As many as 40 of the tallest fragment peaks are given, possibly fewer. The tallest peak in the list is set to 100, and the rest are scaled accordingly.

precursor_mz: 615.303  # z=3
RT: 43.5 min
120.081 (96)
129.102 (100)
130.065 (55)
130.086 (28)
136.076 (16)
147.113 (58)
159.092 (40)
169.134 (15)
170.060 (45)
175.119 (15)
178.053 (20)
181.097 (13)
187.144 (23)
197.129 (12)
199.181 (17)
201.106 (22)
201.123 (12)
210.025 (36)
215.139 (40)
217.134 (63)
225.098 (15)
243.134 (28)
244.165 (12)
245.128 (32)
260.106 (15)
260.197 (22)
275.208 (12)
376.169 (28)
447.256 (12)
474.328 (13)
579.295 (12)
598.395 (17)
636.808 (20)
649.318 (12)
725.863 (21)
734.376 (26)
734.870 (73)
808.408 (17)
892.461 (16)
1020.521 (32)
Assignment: MPFPVN(deam)HGASSEDTLLK, 98%
Molecular formula: C81H126N20O27S
Monoisotopic mass: 1842.8822 Da
Backbone bonds with an ion: 10 of 16
Protein match: Ubiquitin carboxyl-terminal hydrolase isozyme L1 (UCHL1, P09936)
Protein positions: 179-195
Protein's organism: Homo sapiens
Precursor neutral mass: 1842.887 Da
Order not fixed by the main ion series: M1-P2, P4-V5, G8-A9, S10-D13
Fragment annotation:
  147.113 y1
  260.197 y2
  187.144 y3++
  474.328 y4
  892.461 y8
  1020.521 y10
  579.295 y11++
  636.808 y12++
  734.870 y14++
  808.408 y15++
  376.169 b3
  129.102 y1-H2O
  130.086 y1-NH3
  725.863 y14-H2O++
  201.106 a2
  169.134 internal PV-CO
  197.129 internal PV
  215.139 internal TL
  217.134 internal PF-CO
  245.128 internal PF
  120.081 Imm-F

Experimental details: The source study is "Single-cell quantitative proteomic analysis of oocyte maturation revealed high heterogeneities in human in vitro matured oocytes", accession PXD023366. Material from Homo sapiens was analysed. Sample conditions: material: oocyte (single cell); time: metaphase II; treatment: in vitro maturation. The digestion used trypsin. Instrument: Q Exactive HF; fragmentation: HCD.